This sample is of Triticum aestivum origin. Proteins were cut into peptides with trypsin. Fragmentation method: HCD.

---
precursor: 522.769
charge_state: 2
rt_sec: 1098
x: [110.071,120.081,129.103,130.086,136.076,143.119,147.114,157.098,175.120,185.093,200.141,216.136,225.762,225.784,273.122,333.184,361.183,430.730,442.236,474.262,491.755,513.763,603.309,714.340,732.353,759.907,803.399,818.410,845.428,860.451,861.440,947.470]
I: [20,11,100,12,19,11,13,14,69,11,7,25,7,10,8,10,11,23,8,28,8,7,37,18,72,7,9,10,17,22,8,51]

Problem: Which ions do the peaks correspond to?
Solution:
y1	175.120
y3	361.183
y4	474.262
y5	603.309
y6	732.353
y7	860.451
y7(2+)	430.730
y8	947.470
b2	185.093
b4	442.236
y2-NH3	273.122
y6-H2O	714.340
a2	157.098
precursor-H2O(2+)	513.763
int. SK	216.136

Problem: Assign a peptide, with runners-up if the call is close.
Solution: PSKEEIADR - 99%